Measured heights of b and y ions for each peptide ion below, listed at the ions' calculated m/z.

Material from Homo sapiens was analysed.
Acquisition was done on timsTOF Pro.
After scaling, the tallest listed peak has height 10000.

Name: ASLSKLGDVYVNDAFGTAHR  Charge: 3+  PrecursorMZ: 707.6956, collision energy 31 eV
(344.680 10000) (y6(2+))
(359.193 1085) (b4)
(380.198 3252) (y7(2+))
(383.215 6143) (y3)
(494.733 2410) (y9(2+))
(541.284 4819) (y5)
(681.849 1445) (b13(2+))
(688.353 4819) (y6)
(717.367 2410) (b14(2+))
(759.390 5303) (y7)
(874.417 6143) (y8)
(988.460 3013) (y9)
(1087.528 2891) (y10)

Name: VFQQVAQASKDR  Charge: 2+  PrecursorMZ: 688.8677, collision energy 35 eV
(290.146 6001) (y2)
(375.203 5752) (b3)
(503.261 6377) (b4)
(505.273 6377) (y4)
(576.310 4624) (y5)
(602.330 2375) (b5)
(673.367 2250) (b6)
(704.369 8125) (y6)
(775.406 10000) (y7)
(874.474 6875) (y8)
(1002.533 8877) (y9)
(1130.591 3125) (y10)
(1202.616 1500) (b11)

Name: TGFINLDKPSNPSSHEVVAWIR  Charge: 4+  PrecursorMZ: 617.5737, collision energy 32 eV
(306.145 4221) (b3)
(474.282 3579) (y3)
(533.272 4128) (b5)
(545.319 5688) (y4)
(592.315 6699) (y10(2+))
(594.306 4863) (b11(2+))
(640.841 4221) (y11(2+))
(644.388 2568) (y5)
(743.456 3945) (y6)
(789.905 6055) (y14(2+))
(853.952 2018) (y15(2+))
(872.499 1926) (y7)
(911.466 10000) (y16(2+))
(968.008 3853) (y17(2+))
(1009.558 2385) (y8)
(1025.029 3210) (y18(2+))
(1096.590 2935) (y9)
(1183.616 4128) (y21(2+))
(1280.675 2751) (y11)
(1481.750 1835) (y13)
(1578.802 1835) (y14)

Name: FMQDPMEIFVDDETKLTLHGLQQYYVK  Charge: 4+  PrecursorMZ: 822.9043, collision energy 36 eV
(279.116 5581) (b2)
(407.175 10000) (b3)
(522.202 4883) (b4)
(568.298 5347) (y9(2+))
(624.840 7559) (y10(2+))
(700.366 4419) (y5)
(731.906 7905) (y12(2+))
(750.295 1279) (b6)
(828.425 5117) (y6)
(846.478 1047) (y14(2+))
(879.338 1047) (b7)
(910.999 6626) (y15(2+))
(941.509 2673) (y7)
(992.422 3372) (b8)
(998.531 2559) (y8)
(1026.026 2791) (y17(2+))
(1075.560 5464) (y18(2+))
(1135.589 1163) (y9)
(1149.094 4534) (y19(2+))
(1205.636 1279) (y20(2+))
(1270.158 7676) (y21(2+))
(1335.678 1395) (y22(2+))
(1384.204 6743) (y23(2+))
(1441.718 3953) (y24(2+))

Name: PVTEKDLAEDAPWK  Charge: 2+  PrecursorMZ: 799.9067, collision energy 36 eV
(333.192 1982) (y2)
(427.219 862) (b4)
(430.245 4741) (y3)
(501.282 2585) (y4)
(555.314 10000) (b5)
(616.309 4138) (y5)
(670.341 5347) (b6)
(745.352 5688) (y6)
(783.425 1982) (b7)
(816.389 2932) (y7)
(854.462 3621) (b8)
(929.473 1810) (y8)
(983.504 1982) (b9)
(1044.500 1638) (y9)
(1098.531 3103) (b10)
(1169.568 2156) (b11)
(1172.595 2500) (y10)
(1402.685 862) (y12)

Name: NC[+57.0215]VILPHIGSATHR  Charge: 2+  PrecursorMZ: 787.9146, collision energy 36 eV
(275.081 4070) (b2)
(374.149 5405) (b3)
(413.226 2966) (y3)
(487.233 10000) (b4)
(571.295 1628) (y5)
(600.317 1802) (b5)
(628.316 2441) (y6)
(697.370 2617) (b6)
(741.400 3547) (y7)
(878.459 1686) (y8)
(947.513 523) (b8)
(975.512 3140) (y9)
(1088.596 1511) (y10)
(1201.680 1860) (y11)
(1300.748 1395) (y12)

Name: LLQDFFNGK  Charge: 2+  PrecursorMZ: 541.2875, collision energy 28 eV
(318.177 3914) (y3)
(465.246 6846) (y4)
(470.261 2610) (b4)
(612.314 4456) (y5)
(727.341 4783) (y6)
(855.400 10000) (y7)
(968.484 4456) (y8)

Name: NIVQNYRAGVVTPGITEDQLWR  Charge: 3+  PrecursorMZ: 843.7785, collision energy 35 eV
(569.304 2242) (b5)
(607.812 6543) (y10(2+))
(607.836 8784) (b11(2+))
(658.359 7661) (b12(2+))
(732.367 5327) (b6)
(735.397 10000) (b14(2+))
(842.462 6729) (b16(2+))
(846.410 1028) (y6)
(888.469 3271) (b7)
(981.016 1776) (y17(2+))
(1028.526 6450) (b19(2+))
(1038.037 5796) (y18(2+))
(1102.066 4019) (y19(2+))
(1214.616 2617) (y10)
(1214.664 4019) (b11)
(1315.712 1869) (b12)
(1412.765 4111) (b13)

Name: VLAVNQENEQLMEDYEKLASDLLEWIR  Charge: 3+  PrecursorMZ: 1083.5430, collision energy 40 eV
(383.265 3999) (b4)
(608.340 4666) (y10(2+))
(625.367 6113) (b6)
(868.452 10000) (b8)
(1031.552 2222) (y8)
(1109.538 2333) (b19(2+))
(1125.553 5444) (b10)
(1126.567 7998) (y18(2+))
(1215.673 1000) (y10)
(1312.631 1222) (y21(2+))
(1376.660 1111) (y22(2+))
(1433.682 4443) (y23(2+))
(1483.216 2444) (y24(2+))
(1518.735 6558) (y25(2+))

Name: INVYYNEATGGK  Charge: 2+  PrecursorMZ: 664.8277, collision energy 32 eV
(228.134 5981) (b2)
(261.156 2059) (y3)
(327.203 6519) (b3)
(362.203 2549) (y4)
(433.241 2009) (y5)
(490.266 3628) (b4)
(562.283 1960) (y6)
(653.329 2844) (b5)
(676.326 7500) (y7)
(839.389 10000) (y8)
(967.452 1226) (b8)
(1002.453 8335) (y9)
(1101.521 7354) (y10)
(1182.543 637) (b11)
(1215.564 2009) (y11)